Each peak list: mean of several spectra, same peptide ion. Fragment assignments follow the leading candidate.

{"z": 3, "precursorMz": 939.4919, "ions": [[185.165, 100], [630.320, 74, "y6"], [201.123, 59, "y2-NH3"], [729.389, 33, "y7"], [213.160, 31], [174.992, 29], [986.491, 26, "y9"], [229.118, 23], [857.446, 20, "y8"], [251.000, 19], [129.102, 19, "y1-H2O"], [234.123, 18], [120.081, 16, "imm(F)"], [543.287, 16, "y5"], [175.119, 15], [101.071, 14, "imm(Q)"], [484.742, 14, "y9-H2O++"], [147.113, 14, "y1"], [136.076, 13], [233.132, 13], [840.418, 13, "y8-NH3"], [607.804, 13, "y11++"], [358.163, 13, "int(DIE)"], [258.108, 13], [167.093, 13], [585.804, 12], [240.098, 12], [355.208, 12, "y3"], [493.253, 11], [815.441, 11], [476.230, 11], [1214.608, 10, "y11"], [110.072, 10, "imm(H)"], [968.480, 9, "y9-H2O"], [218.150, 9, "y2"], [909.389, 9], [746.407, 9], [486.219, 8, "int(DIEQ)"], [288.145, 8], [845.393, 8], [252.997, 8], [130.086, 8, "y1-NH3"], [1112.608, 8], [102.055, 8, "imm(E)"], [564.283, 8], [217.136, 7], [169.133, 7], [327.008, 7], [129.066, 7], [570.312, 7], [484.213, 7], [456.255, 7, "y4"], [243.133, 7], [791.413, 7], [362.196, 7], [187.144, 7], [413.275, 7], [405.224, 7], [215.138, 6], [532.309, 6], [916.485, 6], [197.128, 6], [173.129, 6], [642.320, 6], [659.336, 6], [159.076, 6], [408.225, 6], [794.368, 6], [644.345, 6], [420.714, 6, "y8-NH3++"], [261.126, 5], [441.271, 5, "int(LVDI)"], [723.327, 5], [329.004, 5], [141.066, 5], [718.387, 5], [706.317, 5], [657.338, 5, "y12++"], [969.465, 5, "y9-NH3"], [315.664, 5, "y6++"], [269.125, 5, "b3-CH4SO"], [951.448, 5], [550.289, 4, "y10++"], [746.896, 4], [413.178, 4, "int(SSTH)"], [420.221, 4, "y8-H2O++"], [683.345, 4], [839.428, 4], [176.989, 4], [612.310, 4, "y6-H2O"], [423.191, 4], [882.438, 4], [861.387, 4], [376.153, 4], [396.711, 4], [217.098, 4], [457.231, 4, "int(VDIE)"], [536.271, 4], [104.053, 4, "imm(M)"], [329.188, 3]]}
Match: M(ox)QGSVTEFLKPRLVDIEQVSSTHAK (98%)
Formula: C122H202N34O40S | Share of listed intensity explained: 43% | Bonds covered: 12 of 24 | Protein's organism: Escherichia coli | Residues whose order the peaks leave open: M1-L13

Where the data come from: In terms of species, the sample is from Escherichia coli. Peptides were fragmented with HCD.